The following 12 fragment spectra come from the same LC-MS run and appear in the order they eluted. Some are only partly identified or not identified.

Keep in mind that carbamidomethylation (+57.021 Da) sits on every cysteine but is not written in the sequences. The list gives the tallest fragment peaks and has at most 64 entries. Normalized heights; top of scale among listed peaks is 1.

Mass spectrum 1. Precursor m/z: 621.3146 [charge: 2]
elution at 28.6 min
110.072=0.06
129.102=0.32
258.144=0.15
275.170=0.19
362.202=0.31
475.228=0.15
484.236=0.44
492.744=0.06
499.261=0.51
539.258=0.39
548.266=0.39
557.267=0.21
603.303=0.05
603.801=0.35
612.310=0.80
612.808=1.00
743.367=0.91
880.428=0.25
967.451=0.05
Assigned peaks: 275.170 [y2]; 362.202 [y3]; 499.261 [y4]; 743.367 [b7]; 880.428 [b8]; 967.451 [b9]; 484.236 [b9^2]; 548.266 [b10^2]; 258.144 [y2-NH3]; 475.228 [b9-H2O^2]; 539.258 [b10-H2O^2]; 129.102 [a2]; 612.310 [p-H2O^2]; 612.808 [p-NH3^2]; 110.072 [immonium H]
Interpretation: GVRDVTDHSQK 0.90
Mods: none | Precursor error: -1.1 ppm | Cleavages seen: 4 of 10 | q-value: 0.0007

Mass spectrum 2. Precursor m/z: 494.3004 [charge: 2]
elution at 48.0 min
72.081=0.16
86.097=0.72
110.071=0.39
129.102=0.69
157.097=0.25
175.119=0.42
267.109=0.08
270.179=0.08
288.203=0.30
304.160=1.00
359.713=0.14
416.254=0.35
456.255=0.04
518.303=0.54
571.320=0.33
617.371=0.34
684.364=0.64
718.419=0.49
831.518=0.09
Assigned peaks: 175.119 [y1]; 518.303 [y5]; 617.371 [y6]; 718.419 [y7]; 359.713 [y7^2]; 416.254 [y8^2]; 157.097 [b2]; 270.179 [b3]; 129.102 [a2]; 72.081 [immonium V]; 86.097 [immonium L/I]
Interpretation: GVLTVTGGKR 0.99
Mods: none | Precursor error: -1.0 ppm | Cleavages seen: 5 of 9 | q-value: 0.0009

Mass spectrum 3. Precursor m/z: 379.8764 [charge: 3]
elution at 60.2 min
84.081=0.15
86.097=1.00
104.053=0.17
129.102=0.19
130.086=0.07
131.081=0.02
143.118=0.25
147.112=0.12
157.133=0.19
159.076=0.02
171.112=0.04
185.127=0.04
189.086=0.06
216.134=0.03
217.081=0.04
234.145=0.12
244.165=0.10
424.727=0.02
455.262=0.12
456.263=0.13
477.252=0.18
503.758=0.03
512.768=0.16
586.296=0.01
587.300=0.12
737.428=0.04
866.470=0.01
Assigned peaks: 147.112 [y1]; 234.145 [y2]; 737.428 [y6]; 866.470 [y7]; 477.252 [y8^2]; 512.768 [y9^2]; 185.127 [b2]; 129.102 [y1-H2O]; 130.086 [y1-NH3]; 216.134 [y2-H2O]; 424.727 [y7-H2O^2]; 503.758 [y9-H2O^2]; 157.133 [a2]; 244.165 [a3]; 131.081 [internal-AS-CO]; 159.076 [internal-AS]; 189.086 [internal-SE-CO]; 217.081 [internal-SE]; 84.081 [immonium K-NH3]; 86.097 [immonium L/I]
Interpretation: LASEDKFISK 0.99
Mods: none | Precursor error: -0.3 ppm | Cleavages seen: 6 of 9 | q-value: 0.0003

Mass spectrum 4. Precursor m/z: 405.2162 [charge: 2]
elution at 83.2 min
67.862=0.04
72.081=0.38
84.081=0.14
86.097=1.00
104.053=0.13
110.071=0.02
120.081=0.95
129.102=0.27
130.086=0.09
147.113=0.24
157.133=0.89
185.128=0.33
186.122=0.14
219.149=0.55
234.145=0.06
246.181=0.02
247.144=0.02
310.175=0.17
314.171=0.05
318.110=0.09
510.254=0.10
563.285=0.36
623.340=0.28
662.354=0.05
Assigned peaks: 147.113 [y1]; 246.181 [y2]; 563.285 [y5]; 662.354 [y6]; 247.144 [b2]; 129.102 [y1-H2O]; 130.086 [y1-NH3]; 219.149 [a2]; 318.110 [internal-ADM]; 72.081 [immonium V]; 84.081 [immonium K-NH3]; 104.053 [immonium M]; 120.081 [immonium F]
Interpretation: FVADMVK 0.98
Mods: none | Precursor error: +3.1 ppm | Cleavages seen: 4 of 6 | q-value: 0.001

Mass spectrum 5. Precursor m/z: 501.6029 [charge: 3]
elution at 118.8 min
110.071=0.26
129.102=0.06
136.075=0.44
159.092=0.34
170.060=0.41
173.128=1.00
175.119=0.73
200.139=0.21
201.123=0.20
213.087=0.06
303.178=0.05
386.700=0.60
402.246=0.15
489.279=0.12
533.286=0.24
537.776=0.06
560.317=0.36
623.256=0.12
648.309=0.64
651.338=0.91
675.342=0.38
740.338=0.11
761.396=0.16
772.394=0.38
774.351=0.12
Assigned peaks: 175.119 [y1]; 303.178 [y2]; 402.246 [y3]; 489.279 [y4]; 560.317 [y5]; 675.342 [y6]; 772.394 [y7]; 386.700 [y7^2]; 136.075 [immonium Y]
Interpretation: QLYAIAAPDASVQR 0.99
Mods: none | Precursor error: -1.3 ppm | Cleavages seen: 7 of 13 | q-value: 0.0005

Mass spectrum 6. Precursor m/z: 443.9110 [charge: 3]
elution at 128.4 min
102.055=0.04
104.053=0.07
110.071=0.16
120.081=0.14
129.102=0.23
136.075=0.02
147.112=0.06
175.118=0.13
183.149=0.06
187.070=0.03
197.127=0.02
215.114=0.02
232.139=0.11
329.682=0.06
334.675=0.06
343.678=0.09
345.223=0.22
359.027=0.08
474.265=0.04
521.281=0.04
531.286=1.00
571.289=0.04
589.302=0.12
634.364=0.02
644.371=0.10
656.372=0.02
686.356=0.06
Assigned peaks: 175.118 [y1]; 232.139 [y2]; 345.223 [y3]; 474.265 [y4]; 531.286 [y5]; 644.371 [y6]; 589.302 [b5]; 686.356 [b6]; 343.678 [b6^2]; 215.114 [y2-NH3]; 571.289 [b5-H2O]; 334.675 [b6-H2O^2]; 187.070 [internal-GE]; 102.055 [immonium E]; 104.053 [immonium M]
Interpretation: LKMESPIGELGR 0.50 / LKMESPLGELGR 0.50
These differ only by I and L, which have the same mass.

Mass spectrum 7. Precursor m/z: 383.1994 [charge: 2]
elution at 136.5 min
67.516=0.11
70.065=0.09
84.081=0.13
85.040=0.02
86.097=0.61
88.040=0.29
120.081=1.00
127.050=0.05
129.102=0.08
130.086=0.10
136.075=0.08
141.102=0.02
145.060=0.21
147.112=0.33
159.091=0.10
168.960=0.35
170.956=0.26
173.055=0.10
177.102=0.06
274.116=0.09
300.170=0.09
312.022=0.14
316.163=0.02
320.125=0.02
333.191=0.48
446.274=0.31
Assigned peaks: 333.191 [y3]; 446.274 [y4]; 173.055 [b2]; 320.125 [b3]; 316.163 [y3-NH3]; 145.060 [a2]; 86.097 [immonium L/I]; 88.040 [immonium D]; 120.081 [immonium F]
Interpretation: GDFLGTR 0.70

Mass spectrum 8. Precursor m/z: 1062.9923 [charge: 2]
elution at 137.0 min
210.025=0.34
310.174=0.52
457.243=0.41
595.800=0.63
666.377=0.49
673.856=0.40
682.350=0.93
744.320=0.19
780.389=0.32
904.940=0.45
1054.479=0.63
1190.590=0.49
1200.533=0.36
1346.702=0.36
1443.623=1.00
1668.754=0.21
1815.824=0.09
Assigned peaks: 310.174 [y2]; 457.243 [y3]; 682.350 [y6]; 904.940 [y16^2]; 744.320 [b7]; 1200.533 [b11]; 1443.623 [b13]; 1668.754 [b16]; 1815.824 [b17]; 1054.479 [p-NH3^2]
Interpretation: NSDGRVDVLEDENPGAFYK 0.90
Mods: none | Precursor error: -2.8 ppm | Cleavages seen: 6 of 18 | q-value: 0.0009

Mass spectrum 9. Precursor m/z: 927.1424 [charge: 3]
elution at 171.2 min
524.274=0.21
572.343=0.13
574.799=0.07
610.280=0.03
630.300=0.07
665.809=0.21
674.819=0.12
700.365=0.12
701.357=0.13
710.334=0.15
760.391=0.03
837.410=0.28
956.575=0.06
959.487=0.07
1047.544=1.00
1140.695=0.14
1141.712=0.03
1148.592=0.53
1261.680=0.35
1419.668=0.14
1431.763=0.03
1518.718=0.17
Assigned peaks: 610.280 [y5]; 837.410 [y8]; 1047.544 [y10]; 524.274 [y10^2]; 1148.592 [y11]; 574.799 [y11^2]; 1261.680 [y12]; 1431.763 [y14]; 760.391 [b6]; 959.487 [b9]; 674.819 [b13^2]; 1419.668 [b14]; 710.334 [b14^2]; 1518.718 [b15]; 630.300 [b12-H2O^2]; 665.809 [b13-H2O^2]
Interpretation: LDRFVEAGACGTAAVITPIGGIEYNGK 0.90
Mods: only the fixed ones | Precursor error: +1.5 ppm | Cleavages seen: 9 of 26 | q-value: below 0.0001

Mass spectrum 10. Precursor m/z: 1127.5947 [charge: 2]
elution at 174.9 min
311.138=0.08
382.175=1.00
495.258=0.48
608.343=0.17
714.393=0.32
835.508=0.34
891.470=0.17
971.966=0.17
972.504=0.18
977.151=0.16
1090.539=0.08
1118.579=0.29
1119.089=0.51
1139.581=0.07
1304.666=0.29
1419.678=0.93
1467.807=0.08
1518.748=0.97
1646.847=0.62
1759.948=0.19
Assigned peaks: 714.393 [y6]; 1090.539 [y9]; 1304.666 [y11]; 1419.678 [y12]; 1518.748 [y13]; 1646.847 [y14]; 1759.948 [y15]; 311.138 [b2]; 382.175 [b3]; 495.258 [b4]; 608.343 [b5]; 835.508 [b7]; 1118.579 [p-H2O^2]; 1119.089 [p-NH3^2]
Interpretation: YFALLKVDTINFDRPENAK 0.99
Mods: none | Precursor error: -2.0 ppm | Cleavages seen: 9 of 18 | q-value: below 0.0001

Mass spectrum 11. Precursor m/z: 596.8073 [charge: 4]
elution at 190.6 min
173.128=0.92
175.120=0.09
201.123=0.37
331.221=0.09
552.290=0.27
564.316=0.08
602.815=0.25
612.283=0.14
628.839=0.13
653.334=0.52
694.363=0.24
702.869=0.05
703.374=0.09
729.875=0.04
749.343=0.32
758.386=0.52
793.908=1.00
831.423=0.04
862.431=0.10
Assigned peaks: 175.120 [y1]; 612.283 [y5]; 749.343 [y6]; 862.431 [y7]; 552.290 [y10^2]; 602.815 [y11^2]; 653.334 [y12^2]; 702.869 [y13^2]; 694.363 [y13-NH3^2]; 703.374 [b6-NH3]; 831.423 [b7-H2O]; 173.128 [internal-VT-CO]; 201.123 [internal-VT]
Interpretation: QTLLYTEMVTTGALLHNDAHR 0.90
Mods: none | Precursor error: +2.0 ppm | Cleavages seen: 8 of 20 | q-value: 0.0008

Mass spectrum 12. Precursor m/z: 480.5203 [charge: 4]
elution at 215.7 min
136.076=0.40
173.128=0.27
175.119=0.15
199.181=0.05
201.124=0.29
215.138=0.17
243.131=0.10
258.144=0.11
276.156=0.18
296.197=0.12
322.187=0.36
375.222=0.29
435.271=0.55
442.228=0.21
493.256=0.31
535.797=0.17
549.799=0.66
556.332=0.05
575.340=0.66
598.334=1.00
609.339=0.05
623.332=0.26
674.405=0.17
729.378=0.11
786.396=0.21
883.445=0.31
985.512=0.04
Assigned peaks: 276.156 [y2]; 375.222 [y3]; 575.340 [y5]; 674.405 [y6]; 985.512 [b8]; 493.256 [b8^2]; 549.799 [b9^2]; 623.332 [b10^2]; 258.144 [y2-H2O]
Interpretation: NKTNRLEELFVSLVEK 0.90
Mods: none | Precursor error: -0.1 ppm | Cleavages seen: 6 of 15 | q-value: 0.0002

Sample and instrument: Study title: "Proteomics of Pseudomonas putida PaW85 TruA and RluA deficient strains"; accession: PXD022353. Organism: Pseudomonas putida KT2440. Recorded for this sample: strain: PaW85 (KT2440 isogenic); material: whole cells; genotype: wild type; medium: M9 glucose + casamino acids; time: mid-log phase. Protease: trypsin. Acquired on LTQ Orbitrap XL.